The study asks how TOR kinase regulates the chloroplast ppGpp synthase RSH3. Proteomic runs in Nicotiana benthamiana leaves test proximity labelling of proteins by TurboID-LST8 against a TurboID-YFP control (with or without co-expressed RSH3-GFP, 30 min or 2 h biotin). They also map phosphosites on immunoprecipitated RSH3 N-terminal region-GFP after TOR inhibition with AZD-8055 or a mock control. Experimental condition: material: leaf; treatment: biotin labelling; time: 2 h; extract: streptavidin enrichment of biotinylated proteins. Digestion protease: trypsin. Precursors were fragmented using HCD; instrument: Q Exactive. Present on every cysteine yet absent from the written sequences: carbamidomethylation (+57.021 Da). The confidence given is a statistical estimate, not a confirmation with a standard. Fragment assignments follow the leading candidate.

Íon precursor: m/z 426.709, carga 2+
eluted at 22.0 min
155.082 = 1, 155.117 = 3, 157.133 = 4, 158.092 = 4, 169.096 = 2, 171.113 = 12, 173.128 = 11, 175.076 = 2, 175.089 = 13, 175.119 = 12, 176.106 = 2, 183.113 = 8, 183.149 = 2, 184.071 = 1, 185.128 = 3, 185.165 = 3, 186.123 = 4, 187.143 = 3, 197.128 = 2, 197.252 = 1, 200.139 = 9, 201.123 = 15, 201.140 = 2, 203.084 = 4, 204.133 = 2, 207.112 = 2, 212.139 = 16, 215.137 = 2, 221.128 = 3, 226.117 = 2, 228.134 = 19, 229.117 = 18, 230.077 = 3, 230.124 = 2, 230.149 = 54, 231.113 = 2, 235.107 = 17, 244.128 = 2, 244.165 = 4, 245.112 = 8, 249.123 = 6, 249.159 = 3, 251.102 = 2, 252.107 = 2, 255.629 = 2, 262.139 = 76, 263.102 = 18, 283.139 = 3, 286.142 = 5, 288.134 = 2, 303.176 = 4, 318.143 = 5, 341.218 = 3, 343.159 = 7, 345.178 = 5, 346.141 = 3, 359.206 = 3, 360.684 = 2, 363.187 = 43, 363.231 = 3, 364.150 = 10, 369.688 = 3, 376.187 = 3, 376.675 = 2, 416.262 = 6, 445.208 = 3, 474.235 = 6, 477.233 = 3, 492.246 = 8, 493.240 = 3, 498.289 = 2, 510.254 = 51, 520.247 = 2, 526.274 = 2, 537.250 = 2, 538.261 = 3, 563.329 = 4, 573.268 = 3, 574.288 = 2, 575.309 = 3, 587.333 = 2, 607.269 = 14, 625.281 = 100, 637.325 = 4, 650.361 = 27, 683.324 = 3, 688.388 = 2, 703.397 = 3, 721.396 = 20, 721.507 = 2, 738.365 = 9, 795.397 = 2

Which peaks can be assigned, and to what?
262.139 is y2 +KD; 363.187 is y3 +T; 510.254 is y4 +F; 255.629 is y4(2+); 625.281 is y5 +D; 738.365 is y6 +L; 369.688 is y6(2+); 228.134 is b3 +GGL; 343.159 is b4 +D; 244.128 is y2-H2O; 245.112 is y2-NH3; 345.178 is y3-H2O; 492.246 is y4-H2O; 607.269 is y5-H2O; 360.684 is y6-H2O(2+); 573.268 is b6-H2O; 200.139 is a3; 171.113 is int(GL); 201.123 is int(LD-CO); 212.139 is int(TK-H2O); 221.128 is int(FT-CO); 229.117 is int(LD); 230.149 is int(TK); 231.113 is int(FT-H2O); 235.107 is int(DF-CO); 249.123 is int(FT); 263.102 is int(DF); 286.142 is int(GLD); 346.141 is int(DFT-H2O); 364.150 is int(DFT); 376.187 is int(LDF); 477.233 is int(LDFT); 201.140 is a3+i

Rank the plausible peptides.
GGLDFTKD - almost certain, 99%

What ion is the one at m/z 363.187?
That's y3 at m/z 363.187, in other words the last 3 residues (TKD), charge 1+.

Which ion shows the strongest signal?
m/z 625.281, ion y5, the last 5 residues (DFTKD), charge 1+.

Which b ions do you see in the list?
b3 and b4.

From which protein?
Ribulose bisphosphate carboxylase large chain (rbcL, Q3C1J4, Nicotiana sylvestris), residues 195 to 202 (other genes whose proteins hold it: 1).